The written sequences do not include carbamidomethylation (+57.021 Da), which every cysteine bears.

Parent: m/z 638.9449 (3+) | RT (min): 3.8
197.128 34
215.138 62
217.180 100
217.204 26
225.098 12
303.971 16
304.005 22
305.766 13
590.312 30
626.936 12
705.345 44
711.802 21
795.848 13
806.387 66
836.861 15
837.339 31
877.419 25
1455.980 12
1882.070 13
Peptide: EIYSHM(+15.99)TCATDTENVK (good, 90%)
Mods: oxidation on M6 | Monoisotopic mass: 1913.8135 Da | Backbone bonds with an ion: 6 of 15 | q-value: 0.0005 | Precursor neutral mass: 1913.813 Da | Residues whose order the peaks leave open: E1-I2, Y3-S4, H5-C8, T12-K16
Peak assignments:
- y_5, 590.312
- y_6, 705.345
- y_7, 806.387
- y_8, 877.419
- y_12^2+, 711.802
- y_14^2+, 836.861
- a_2, 215.138
- int SH, 225.098

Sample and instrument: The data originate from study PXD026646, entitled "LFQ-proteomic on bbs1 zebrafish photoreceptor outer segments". The sample under study is from Danio rerio. Recorded for this sample: material: photoreceptor outer segments (retina); genotype: bbs1 knockout; time: adult, 5 months; extract: sucrose gradient enriched outer segments. The proteins underwent trypsin digestion. The mass spectrometer used was Q Exactive HF, with HCD as the fragmentation method.